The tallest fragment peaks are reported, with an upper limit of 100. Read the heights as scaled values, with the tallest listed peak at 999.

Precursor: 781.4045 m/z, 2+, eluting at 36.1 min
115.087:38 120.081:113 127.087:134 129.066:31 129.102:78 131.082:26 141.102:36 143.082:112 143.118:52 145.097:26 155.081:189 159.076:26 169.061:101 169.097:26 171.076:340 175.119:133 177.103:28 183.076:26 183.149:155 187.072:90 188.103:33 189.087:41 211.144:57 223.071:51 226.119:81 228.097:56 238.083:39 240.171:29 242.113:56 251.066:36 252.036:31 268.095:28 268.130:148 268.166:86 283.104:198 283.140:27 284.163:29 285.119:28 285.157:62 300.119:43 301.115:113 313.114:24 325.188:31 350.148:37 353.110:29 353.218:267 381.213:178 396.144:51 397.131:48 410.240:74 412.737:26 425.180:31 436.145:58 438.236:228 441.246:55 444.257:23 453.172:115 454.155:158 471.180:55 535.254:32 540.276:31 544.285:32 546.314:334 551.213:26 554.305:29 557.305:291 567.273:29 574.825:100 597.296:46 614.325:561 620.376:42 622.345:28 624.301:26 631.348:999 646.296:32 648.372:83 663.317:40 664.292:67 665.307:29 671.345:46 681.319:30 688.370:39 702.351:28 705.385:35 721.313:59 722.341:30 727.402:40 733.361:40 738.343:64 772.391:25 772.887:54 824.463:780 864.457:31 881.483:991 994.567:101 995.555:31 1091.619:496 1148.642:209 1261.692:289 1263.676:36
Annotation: 175.119 y1+ +R; 444.257 y4+ +P[+15.9949]GV; 557.305 y5+ +P[+15.9949]; 614.325 y6+ +G; 824.463 y8+ +PI; 412.737 y8++; 881.483 y9+ +G; 441.246 y9++; 994.567 y10+ +L; 1091.619 y11+ +P; 546.314 y11++; 1148.642 y12+ +G; 574.825 y12++; 1261.692 y13+ +P[+15.9949]; 631.348 y13++; 688.370 y14++ +N; 187.072 b2+ +EG; 301.115 b3+ +N; 471.180 b5+ +P[+15.9949]G; 681.319 b7+ +PL; 738.343 b8+ +G; 540.276 y5-NH3+; 597.296 y6-NH3+; 864.457 y9-NH3+; 169.061 b2-H2O+; 283.104 b3-H2O+; 397.131 b4-NH3+; 453.172 b5-H2O+; 454.155 b5-NH3+; 551.213 b6-NH3+; 664.292 b7-NH3+; 721.313 b8-NH3+; 159.076 a2+; 772.391 precursor-H2O++; 772.887 precursor-NH3++; 127.087 int GP-CO; 143.082 int P[+15.9949]G-CO; 155.081 int GP; 171.076 int P[+15.9949]G; 183.149 int PL-CO; 211.144 int PL; 228.097 int NP[+15.9949]; 268.130 int P[+15.9949]GP; 268.166 int GPL; 284.163 int IGP[+15.9949]; 285.119 int GNP[+15.9949]; 325.188 int GPLG; 381.213 int P[+15.9949]GPL; 438.236 int P[+15.9949]GPLG
Best match: EGNP[+15.9949]GPLGPIGP[+15.9949]P[+15.9949]GVR (75%)

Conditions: The sample was obtained from Homo sapiens. The sample: material: dermis (de-epithelialized skin); extract: 4 M guanidine hydrochloride (integral ECM fraction). The peptides come from proteins digested with trypsin. Instrument for these spectra: Q Exactive.